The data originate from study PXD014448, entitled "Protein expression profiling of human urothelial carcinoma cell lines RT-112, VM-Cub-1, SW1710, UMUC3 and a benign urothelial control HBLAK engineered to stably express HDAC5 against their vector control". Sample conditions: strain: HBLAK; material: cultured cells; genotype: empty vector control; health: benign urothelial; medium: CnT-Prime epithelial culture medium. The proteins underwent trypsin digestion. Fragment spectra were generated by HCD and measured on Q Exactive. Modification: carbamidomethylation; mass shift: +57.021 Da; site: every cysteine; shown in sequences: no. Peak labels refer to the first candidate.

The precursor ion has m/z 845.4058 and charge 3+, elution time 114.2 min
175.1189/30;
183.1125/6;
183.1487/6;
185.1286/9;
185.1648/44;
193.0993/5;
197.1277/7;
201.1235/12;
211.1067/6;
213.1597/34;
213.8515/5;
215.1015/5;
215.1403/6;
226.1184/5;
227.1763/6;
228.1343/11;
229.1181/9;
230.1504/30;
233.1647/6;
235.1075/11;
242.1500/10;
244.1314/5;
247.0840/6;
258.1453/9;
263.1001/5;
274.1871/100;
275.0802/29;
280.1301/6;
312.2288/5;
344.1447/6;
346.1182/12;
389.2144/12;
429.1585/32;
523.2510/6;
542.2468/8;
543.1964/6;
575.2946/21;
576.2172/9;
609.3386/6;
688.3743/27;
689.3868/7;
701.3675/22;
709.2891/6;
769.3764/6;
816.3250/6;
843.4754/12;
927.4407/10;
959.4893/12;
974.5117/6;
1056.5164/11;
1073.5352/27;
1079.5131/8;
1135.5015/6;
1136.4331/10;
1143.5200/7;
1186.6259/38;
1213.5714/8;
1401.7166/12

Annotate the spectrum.
175.1189  y1
185.1648  internal-LV-CO
201.1235  internal-DL-CO
213.1597  internal-LV
215.1015  internal-DV
228.1343  internal-LN
229.1181  internal-DL
247.0840  a2
274.1871  y2
275.0802  b2
344.1447  internal-DDL
346.1182  b3
389.2144  y3
429.1585  b4-H2O
542.2468  internal-PTDDL
575.2946  y4
576.2172  b5-H2O
688.3743  y5
959.4893  y8
1056.5164  y9-NH3
1073.5352  y9
1136.4331  b10
1186.6259  y10

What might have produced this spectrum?
NCATFNPTDDLVLNDGVLWDVR
Conf.: 99%
Lower-ranked matches: none found

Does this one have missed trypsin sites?
The peptide contains none.